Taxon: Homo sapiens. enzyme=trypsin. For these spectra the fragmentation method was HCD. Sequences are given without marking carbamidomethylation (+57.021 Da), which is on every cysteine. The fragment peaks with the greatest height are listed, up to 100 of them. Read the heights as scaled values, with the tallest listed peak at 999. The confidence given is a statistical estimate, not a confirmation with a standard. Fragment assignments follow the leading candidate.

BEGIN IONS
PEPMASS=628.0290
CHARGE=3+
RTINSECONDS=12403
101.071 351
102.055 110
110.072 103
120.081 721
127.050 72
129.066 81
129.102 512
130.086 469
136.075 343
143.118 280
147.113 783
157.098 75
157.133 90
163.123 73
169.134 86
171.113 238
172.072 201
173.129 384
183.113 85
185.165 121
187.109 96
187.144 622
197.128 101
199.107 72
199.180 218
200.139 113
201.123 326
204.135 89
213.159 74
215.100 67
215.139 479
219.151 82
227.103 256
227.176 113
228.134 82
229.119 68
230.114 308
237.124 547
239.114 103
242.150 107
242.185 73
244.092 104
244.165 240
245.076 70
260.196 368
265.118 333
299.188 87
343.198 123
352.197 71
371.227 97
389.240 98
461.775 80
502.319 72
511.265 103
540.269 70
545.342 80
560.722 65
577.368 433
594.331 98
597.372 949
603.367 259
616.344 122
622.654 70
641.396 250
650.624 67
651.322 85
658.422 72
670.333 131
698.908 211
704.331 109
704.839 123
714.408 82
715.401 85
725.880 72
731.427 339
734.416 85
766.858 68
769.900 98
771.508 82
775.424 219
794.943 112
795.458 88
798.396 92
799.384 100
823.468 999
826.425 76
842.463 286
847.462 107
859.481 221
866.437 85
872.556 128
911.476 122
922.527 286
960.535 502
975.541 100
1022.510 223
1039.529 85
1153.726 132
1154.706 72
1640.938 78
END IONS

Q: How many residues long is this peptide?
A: It contains 16 residues.

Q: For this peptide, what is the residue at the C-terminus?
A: K, that is, lysine.

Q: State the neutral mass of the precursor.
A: Using (m/z − 1.00728) × 3, the mass is 1881.065 Da.

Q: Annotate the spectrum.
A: y1+ +K = 147.11, y2+ +L = 260.20, y3+ +E = 389.24, y4+ +I = 502.32, y5+ +T = 603.37, y6+ +Q = 731.43, y7+ +Q = 859.48, y8+ +T = 960.54, b5+ = 597.37, b5++ = 299.19, b7+ +PE = 823.47, b8+ +V = 922.53, b8++ = 461.78, y1-H2O+ = 129.10, y1-NH3+ = 130.09, y2-H2O+ = 242.19, y3-H2O+ = 371.23, y6-NH3+ = 714.41, y7-NH3+ = 842.46, internal QTI = 343.20, Imm-Q = 101.07, Imm-E = 102.06

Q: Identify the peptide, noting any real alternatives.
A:
- LRVLDPEVTQQTIELK: 98%